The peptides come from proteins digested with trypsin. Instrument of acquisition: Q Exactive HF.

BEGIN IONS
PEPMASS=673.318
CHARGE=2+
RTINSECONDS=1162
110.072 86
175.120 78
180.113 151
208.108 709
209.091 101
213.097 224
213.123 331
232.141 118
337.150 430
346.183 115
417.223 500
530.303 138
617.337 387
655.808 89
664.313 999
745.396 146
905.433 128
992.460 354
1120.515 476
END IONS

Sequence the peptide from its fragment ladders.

The precursor ion (m/z 673.318, charge 2+) has a neutral mass of 1344.621 Da.

y ladder as read from the C-terminus, with water plus a proton (19.018) as the base:
y1 175.120: +156.102 = R
y2 232.141: +57.021 = G
y3 346.183: +114.042 = N
y4 417.223: +71.040 = A
y5 530.303: +113.080 = L/I
y6 617.337: +87.034 = S
y7 745.396: +128.059 = Q
y8 905.433: +160.037 = C(+57.02)
y9 992.460: +87.027 = S
y10 1120.515: +128.055 = Q
From: last y ion; to: whole peptide (MH+); difference: 225.11 = a gap (could be P + Q, in either order)

Together the steps give [gap 225.11]QSC[+57.0215]QSLANGR, with each open stretch written as its mass. L = Leu or Ile.

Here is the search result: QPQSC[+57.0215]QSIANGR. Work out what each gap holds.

QP weighs 225.111, for the gap of 225.11.
Peptide mass: 1344.620 Da (calculated).

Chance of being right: 99%
Peak assignments: 175.12: y1; 208.11: b2-H2O; 209.09: b2-NH3; 232.14: y2; 337.15: b3-NH3; 346.18: y3; 417.22: y4; 530.30: y5; 617.34: y6; 664.31: p-H2O(2+); 745.40: y7; 905.43: y8; 992.46: y9; 1120.52: y10